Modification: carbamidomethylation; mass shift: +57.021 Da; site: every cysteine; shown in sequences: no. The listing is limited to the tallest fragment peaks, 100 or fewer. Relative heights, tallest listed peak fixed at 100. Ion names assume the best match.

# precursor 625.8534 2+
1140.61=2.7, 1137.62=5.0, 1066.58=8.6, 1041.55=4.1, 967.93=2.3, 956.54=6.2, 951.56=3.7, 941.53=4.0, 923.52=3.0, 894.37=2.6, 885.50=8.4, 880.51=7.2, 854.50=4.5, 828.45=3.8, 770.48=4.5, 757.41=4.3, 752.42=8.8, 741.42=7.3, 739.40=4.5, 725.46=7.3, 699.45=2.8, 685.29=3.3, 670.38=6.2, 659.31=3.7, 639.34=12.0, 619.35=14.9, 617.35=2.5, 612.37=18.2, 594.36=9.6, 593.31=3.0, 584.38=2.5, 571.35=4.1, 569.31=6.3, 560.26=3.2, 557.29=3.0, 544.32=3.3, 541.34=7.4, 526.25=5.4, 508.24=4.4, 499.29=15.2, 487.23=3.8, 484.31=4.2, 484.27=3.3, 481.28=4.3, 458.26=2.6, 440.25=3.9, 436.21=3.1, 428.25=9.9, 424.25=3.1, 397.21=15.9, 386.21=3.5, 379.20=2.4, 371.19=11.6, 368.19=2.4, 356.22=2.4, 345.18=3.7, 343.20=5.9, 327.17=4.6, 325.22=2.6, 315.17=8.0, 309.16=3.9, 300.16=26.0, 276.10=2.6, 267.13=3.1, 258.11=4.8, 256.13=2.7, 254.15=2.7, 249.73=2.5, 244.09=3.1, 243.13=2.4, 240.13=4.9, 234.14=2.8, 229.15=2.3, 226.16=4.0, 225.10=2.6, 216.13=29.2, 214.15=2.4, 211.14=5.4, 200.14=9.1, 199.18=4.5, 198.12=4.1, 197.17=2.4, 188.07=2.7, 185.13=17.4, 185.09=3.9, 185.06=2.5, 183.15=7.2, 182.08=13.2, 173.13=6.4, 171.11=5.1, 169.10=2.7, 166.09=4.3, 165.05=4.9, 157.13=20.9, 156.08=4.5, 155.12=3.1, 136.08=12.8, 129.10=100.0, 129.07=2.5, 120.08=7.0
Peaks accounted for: 136.08 (immonium Y), 157.13 (a(2)), 182.08 (y(1)), 185.13 (b(2)), 258.11 (internal ADA), 300.16 (b(3)), 315.17 (internal DAK), 327.17 (internal ESK-H2O), 343.20 (a(4)), 345.18 (internal ESK), 356.22 (internal IIE), 371.19 (b(4)), 379.20 (y(3)-H2O), 386.21 (internal ADAK), 397.21 (y(3)), 428.25 (internal DAKI), 458.26 (internal IESK), 481.28 (b(5)-H2O), 484.31 (internal KIIE), 499.29 (b(5)), 508.24 (y(4)-H2O), 526.25 (y(4)), 569.31 (y(10)++), 584.38 (a(6)), 594.36 (b(6)-H2O), 612.37 (b(6)), 617.35 (precursor-NH3++), 639.34 (y(5)), 725.46 (b(7)), 752.42 (y(6)), 854.50 (b(8)), 880.51 (y(7)), 923.52 (b(9)-H2O), 941.53 (b(9)), 951.56 (y(8)), 1066.58 (y(9)), 1137.62 (y(10))
Possible sequences:
- LADAKIIESKY 0.99
PTMs: none | Theoretical neutral mass: 1249.6918 Da | Precursor error: +0.4 ppm | Bonds covered: 10 of 10 | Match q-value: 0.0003 | Protein's organism: Caenorhabditis elegans

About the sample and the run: Taxon: Caenorhabditis elegans. Recorded for this sample: strain: syp-4::ha(ie29); gfp::cosa-1(meIs8); genotype: HA-tagged SYP-4, GFP-tagged COSA-1; material: meiotic nuclei from germline; time: young adult (48 hours after L1); medium: peptone-enriched nematode growth medium with E. coli OP50; treatment: bait: anti-HA antibody (SYP-4::HA); extract: anti-HA immunoprecipitation, in-gel digestion. Digested with chymotrypsin.